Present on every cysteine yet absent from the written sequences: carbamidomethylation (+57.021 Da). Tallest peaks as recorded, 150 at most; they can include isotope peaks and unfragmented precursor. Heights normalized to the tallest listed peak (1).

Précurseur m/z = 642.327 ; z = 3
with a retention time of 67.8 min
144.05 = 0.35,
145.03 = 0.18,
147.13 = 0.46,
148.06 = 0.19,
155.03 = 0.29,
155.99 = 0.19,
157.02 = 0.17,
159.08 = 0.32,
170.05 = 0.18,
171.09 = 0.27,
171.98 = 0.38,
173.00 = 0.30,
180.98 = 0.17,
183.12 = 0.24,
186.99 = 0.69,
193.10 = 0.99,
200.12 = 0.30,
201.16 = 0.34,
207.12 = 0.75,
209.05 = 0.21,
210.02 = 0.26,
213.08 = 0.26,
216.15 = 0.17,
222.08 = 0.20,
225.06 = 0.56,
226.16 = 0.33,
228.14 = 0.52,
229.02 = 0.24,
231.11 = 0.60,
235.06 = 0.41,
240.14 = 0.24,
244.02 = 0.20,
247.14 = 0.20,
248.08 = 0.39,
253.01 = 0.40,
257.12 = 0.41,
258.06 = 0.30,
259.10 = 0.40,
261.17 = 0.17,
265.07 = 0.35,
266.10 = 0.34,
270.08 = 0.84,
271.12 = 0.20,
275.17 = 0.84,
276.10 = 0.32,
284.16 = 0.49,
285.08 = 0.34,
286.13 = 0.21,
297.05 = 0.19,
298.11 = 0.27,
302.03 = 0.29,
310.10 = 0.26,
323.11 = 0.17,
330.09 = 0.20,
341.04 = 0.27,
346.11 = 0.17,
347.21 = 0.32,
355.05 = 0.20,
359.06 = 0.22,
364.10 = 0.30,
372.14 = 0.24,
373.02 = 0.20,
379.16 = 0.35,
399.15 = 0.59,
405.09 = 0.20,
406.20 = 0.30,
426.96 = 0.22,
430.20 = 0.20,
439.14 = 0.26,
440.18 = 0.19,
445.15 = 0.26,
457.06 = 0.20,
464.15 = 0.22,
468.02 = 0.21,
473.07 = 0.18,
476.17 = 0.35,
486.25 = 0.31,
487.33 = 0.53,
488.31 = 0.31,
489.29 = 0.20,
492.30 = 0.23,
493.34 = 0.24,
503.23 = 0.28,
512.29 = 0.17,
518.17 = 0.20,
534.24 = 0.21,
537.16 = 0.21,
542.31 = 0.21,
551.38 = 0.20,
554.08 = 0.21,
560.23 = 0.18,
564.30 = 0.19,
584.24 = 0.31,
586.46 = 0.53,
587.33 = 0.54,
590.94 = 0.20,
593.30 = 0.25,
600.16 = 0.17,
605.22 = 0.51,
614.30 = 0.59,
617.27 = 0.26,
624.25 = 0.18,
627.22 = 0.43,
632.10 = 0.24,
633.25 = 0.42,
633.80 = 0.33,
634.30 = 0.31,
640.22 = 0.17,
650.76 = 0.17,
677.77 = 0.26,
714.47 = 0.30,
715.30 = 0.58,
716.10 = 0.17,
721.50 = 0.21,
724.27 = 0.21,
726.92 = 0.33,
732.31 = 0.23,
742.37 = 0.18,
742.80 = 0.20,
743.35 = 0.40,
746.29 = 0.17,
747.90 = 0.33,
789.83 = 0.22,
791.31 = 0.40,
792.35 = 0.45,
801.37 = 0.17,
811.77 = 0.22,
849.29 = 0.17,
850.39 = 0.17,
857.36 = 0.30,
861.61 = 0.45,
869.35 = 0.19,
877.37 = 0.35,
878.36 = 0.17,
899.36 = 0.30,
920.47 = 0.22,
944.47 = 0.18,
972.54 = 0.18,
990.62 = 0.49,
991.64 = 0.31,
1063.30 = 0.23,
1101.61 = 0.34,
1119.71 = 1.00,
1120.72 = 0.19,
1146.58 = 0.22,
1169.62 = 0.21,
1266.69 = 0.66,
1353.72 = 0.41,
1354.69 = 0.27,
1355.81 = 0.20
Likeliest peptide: NGDGEVSFEEFQVLVKK (almost certain)
Molecular formula: C86H133N21O29
Share of listed intensity explained: 20%
Bond coverage: 13 of 16
Observed mass: 1923.959 Da
Order not shown by the fragments: N1-G2, D3-G4, L14-V15
Annotation: [(144.05, "a2"), (147.13, "y1"), (155.03, "b2-NH3"), (259.10, "a3"), (275.17, "y2"), (445.15, "a5"), (487.33, "y4"), (586.46, "y5"), (633.80, "y10²⁺"), (714.47, "y6"), (726.92, "y12²⁺"), (791.31, "y13²⁺"), (861.61, "y7"), (877.37, "y15²⁺"), (990.62, "y8"), (991.64, "y8+i"), (1119.71, "y9"), (1120.72, "y9+i"), (1266.69, "y10"), (1353.72, "y11"), (1354.69, "y11+i")]

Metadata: Protein digestion was performed with trypsin. Fragmented by HCD. Fragments were measured at unit resolution, so match them within 0.5 m/z.